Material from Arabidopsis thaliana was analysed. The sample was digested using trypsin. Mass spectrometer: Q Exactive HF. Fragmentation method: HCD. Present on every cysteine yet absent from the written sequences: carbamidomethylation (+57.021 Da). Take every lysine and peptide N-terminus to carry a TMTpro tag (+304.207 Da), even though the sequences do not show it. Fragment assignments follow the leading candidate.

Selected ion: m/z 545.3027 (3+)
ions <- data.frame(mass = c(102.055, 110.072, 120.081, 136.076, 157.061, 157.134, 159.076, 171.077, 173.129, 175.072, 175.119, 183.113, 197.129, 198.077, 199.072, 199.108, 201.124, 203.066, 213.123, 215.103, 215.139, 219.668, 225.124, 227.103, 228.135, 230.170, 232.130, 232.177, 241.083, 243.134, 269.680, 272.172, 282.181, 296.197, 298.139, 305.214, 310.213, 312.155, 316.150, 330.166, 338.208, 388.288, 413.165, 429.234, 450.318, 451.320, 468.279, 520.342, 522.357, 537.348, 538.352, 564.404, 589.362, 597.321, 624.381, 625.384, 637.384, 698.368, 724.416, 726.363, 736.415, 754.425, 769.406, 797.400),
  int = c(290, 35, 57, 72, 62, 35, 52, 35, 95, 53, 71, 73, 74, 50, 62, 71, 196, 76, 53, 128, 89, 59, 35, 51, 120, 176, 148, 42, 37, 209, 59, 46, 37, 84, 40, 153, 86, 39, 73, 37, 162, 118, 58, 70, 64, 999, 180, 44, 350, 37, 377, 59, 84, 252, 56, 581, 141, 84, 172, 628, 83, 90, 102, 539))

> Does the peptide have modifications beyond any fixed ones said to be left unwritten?
No, there is none to report.

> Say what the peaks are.
  102.06 imm(E)
  136.08 imm(Y)
  298.14 int(LSD-H2O)
  305.21 whole tag
  316.15 int(LSD)
  451.32 y1
  468.28 b1
  522.36 y2
  597.32 b2
  637.38 y3
  698.37 a3
  724.42 y4
  726.36 b3
  769.41 a4
  797.40 b4

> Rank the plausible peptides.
{"YEEALSDAK": "99%"}